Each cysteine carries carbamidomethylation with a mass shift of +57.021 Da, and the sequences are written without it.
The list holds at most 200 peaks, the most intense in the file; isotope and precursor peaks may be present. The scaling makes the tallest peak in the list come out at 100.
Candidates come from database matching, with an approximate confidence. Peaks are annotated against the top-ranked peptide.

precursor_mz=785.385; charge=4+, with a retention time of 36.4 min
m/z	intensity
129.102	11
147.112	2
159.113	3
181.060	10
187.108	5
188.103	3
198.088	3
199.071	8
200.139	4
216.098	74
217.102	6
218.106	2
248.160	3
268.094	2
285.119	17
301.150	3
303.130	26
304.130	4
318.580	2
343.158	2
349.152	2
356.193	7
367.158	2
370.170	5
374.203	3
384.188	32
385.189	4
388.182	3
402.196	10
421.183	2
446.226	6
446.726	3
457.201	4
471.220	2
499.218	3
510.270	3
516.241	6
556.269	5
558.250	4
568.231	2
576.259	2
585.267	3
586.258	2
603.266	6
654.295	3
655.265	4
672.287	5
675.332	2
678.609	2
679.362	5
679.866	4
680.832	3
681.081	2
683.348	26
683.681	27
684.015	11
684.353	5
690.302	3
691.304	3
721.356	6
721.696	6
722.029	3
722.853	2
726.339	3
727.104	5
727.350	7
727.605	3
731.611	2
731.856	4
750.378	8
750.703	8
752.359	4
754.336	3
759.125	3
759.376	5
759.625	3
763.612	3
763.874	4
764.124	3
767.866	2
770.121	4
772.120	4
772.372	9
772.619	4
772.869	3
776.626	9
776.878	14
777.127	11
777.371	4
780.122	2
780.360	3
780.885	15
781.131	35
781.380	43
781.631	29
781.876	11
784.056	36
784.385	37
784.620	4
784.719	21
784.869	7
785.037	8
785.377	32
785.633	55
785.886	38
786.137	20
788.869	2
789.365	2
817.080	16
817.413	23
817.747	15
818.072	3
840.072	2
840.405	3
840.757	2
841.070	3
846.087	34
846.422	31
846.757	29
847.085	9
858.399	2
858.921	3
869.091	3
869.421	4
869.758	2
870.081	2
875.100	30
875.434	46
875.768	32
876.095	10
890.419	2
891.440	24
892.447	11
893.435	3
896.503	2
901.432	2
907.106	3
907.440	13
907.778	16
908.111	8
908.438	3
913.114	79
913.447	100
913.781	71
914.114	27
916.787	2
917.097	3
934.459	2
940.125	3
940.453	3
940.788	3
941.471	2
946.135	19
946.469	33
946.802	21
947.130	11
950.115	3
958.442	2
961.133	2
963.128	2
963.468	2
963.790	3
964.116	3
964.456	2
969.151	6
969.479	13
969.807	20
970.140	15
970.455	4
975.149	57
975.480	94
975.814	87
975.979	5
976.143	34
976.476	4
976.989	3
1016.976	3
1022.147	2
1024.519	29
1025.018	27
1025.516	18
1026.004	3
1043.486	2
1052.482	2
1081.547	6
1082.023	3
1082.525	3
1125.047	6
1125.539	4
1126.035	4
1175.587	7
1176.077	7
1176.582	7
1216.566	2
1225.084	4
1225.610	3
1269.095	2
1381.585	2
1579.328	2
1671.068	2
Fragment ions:
y(1) +K 147.112
y(2) +T 248.160
y(9) 891.440
y(9)²⁺ 446.226
y(10)²⁺ +K 510.270
y(14)²⁺ 679.362
y(17)²⁺ +TEE 858.921
y(20)²⁺ +PPH 1024.519
y(20)³⁺ 683.348
y(21)²⁺ +N 1081.547
y(21)³⁺ 721.356
y(22)²⁺ +S 1125.047
y(22)³⁺ 750.378
y(23)²⁺ +T 1175.587
y(24)³⁺ +V 817.080
y(25)³⁺ +S 846.087
y(26)³⁺ +S 875.100
y(27)³⁺ +N 913.114
y(28)³⁺ +V 946.135
y(29)³⁺ +S 975.149
y(29)⁴⁺ 731.611
b(2) +SQ 216.098
b(3) +S 303.130
b(4) +V 402.196
b(5) +N 516.241
b(6) +S 603.266
b(7) +S 690.302
b(8) +V 789.365
b(9) +T 890.419
b(27)³⁺ 907.106
y(1)-H2O 129.102
b(2)-H2O 198.088
b(2)-NH3 199.071
b(3)-H2O 285.119
b(4)-H2O 384.188
b(5)-NH3 499.218
b(6)-H2O 585.267
b(7)-H2O 672.287
a(2) 188.103
a(4) 374.203
precursor-H2O⁴⁺ 780.885
precursor-NH3⁴⁺ 781.131
internal SV-CO 159.113
internal SV 187.108
internal AK 200.139
internal SVN 301.150
internal SVNS 388.182
internal PPHTEE 691.304
b(2) iso1 217.102
b(2) iso2 218.106
b(3) iso1 304.130
b(4)-H2O iso1 385.189
y(9)²⁺ iso1 446.726
y(14)²⁺ iso1 679.866
y(20)³⁺ iso1 683.681
y(20)³⁺ iso2 684.015
y(20)³⁺ iso3 684.353
y(21)³⁺ iso1 721.696
y(21)³⁺ iso2 722.029
y(29)⁴⁺ iso1 731.856
precursor-NH3⁴⁺ iso1 781.380
precursor-NH3⁴⁺ iso2 781.631
precursor-NH3⁴⁺ iso3 781.876
y(24)³⁺ iso1 817.413
y(24)³⁺ iso2 817.747
y(25)³⁺ iso1 846.422
y(25)³⁺ iso2 846.757
y(25)³⁺ iso3 847.085
y(26)³⁺ iso1 875.434
y(26)³⁺ iso2 875.768
y(26)³⁺ iso3 876.095
y(9) iso1 892.447
y(27)³⁺ iso1 913.447
y(27)³⁺ iso2 913.781
y(27)³⁺ iso3 914.114
y(28)³⁺ iso1 946.469
y(28)³⁺ iso2 946.802
y(28)³⁺ iso3 947.130
y(29)³⁺ iso1 975.480
y(29)³⁺ iso2 975.814
y(29)³⁺ iso3 976.143
y(20)²⁺ iso1 1025.018
y(20)²⁺ iso2 1025.516
Sequence: SQSVNSSVTSNPPHTEEPVAAKPEASSTATK (0.99)
Chemical formula: C130H212N38O52 | Monoisotopic mass: 3137.5113 Da | Matched intensity: 69% | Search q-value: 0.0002 | Source protein: Eukaryotic translation initiation factor 4 gamma (tif471, Q10475) | Protein's organism: Schizosaccharomyces pombe

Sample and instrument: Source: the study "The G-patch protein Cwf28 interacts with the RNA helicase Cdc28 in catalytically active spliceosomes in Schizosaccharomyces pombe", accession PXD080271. The analysed material came from Schizosaccharomyces pombe. Sample details: strain: h- cwf28-TAP::KanMX4; genotype: Cwf28 C-terminally TAP-tagged; material: tandem affinity purification eluate from cells; treatment: bait: Cwf28-TAP; medium: YE + 5S, 32 °C; extract: tandem affinity purification, tryptic digest. Enzyme used for proteolysis: trypsin. MS/MS on LTQ Orbitrap Elite, fragmentation by HCD.